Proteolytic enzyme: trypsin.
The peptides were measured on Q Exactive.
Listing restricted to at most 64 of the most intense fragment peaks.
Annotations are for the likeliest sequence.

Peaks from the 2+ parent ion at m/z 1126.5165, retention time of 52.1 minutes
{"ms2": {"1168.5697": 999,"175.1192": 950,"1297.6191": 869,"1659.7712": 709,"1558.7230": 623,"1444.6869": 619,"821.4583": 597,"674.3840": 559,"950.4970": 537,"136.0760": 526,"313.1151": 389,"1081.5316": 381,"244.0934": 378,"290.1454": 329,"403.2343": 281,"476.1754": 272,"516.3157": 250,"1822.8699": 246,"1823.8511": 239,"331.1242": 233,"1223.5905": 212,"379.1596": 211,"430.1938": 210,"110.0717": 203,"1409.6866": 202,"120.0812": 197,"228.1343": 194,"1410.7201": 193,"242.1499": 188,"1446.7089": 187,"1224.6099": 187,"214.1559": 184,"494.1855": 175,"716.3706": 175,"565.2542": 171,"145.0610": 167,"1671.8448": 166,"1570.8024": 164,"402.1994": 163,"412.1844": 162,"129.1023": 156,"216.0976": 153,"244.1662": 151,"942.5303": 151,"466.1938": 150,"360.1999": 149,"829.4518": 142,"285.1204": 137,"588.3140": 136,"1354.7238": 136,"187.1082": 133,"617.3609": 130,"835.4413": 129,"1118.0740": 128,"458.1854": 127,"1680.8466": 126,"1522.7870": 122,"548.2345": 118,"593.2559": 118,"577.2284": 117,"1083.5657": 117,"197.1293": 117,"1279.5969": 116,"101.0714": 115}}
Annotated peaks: imm(F) at 120.0812; imm(Y) at 136.0760; y1 at 175.1192; b2 at 187.1082; int TN at 216.0976; int N[Deamidated]GA at 244.0934; y2 at 290.1454; int SN[Deamidated]GA at 331.1242; int YTN at 379.1596; a5 at 402.1994; y3 at 403.2343; b5-H2O at 412.1844; b5 at 430.1938; y4 at 516.3157; b6 at 593.2559; y5 at 617.3609; y6 at 674.3840; y7 at 821.4583; y8 at 950.4970; y9 at 1081.5316; y10 at 1168.5697; y11-H2O at 1279.5969; y11 at 1297.6191; y12 at 1444.6869; y13 at 1558.7230; y14 at 1659.7712
First choice: VSN[Deamidated]GAYTNFESMEFGTLIDR
Match confidence: probable
Precursor mass error: +3.6 ppm
Matched intensity: 62%
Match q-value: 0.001
Observed mass: 2251.018 Da